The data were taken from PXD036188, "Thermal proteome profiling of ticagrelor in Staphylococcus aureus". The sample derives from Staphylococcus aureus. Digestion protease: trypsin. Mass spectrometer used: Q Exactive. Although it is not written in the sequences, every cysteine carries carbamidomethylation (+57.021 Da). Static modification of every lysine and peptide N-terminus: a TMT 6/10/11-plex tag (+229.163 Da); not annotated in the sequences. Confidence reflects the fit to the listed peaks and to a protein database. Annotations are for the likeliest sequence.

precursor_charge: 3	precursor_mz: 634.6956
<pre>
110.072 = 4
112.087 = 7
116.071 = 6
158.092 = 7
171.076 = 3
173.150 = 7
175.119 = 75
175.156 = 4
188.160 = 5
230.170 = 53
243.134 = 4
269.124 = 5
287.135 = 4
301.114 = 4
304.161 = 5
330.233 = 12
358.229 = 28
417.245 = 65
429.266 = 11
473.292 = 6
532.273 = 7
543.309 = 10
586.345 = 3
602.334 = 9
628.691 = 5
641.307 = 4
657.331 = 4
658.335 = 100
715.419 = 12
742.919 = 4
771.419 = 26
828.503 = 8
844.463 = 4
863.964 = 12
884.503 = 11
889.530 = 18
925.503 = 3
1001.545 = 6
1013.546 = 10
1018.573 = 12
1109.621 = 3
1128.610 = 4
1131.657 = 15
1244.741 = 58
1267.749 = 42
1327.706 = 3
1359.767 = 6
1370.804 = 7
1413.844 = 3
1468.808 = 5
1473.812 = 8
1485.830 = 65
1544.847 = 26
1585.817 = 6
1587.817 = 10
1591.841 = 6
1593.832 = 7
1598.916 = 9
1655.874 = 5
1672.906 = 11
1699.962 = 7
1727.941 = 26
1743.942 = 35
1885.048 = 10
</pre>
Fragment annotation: {"175.119": "y1", "304.161": "y2", "417.245": "y3", "532.273": "y4", "889.530": "y5", "1018.573": "y6", "1131.657": "y7", "1244.741": "y8", "1359.767": "y9", "1473.812": "y10", "1544.847": "y11", "358.229": "b1", "429.266": "b2", "543.309": "b3", "658.335": "b4", "771.419": "b5", "884.503": "b6", "1013.546": "b7", "1370.804": "b8", "1485.830": "b9", "1598.916": "b10", "158.092": "y1-NH3", "287.135": "y2-NH3", "1001.545": "y6-NH3", "641.307": "b4-NH3", "1468.808": "b9-NH3", "330.233": "a1", "628.691": "precursor-H2O+++", "243.134": "internal-IE", "301.114": "internal-AND", "473.292": "internal-KD", "602.334": "internal-EKD", "715.419": "internal-IEKD", "112.087": "immonium R-NH3", "230.170": "whole tag"}
Suggested sequence: QANDIIEKDLER (near certain)
Formula: C76[13C]8H142N20[15N]2O27
Monoisotopic mass: 1901.0624 Da
Matched intensity: 74%
Bonds covered: 11 of 11
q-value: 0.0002
From protein: Adenylosuccinate lyase (purB, Q99SX9)
Position in protein: 108-119
Observed mass: 1901.065 Da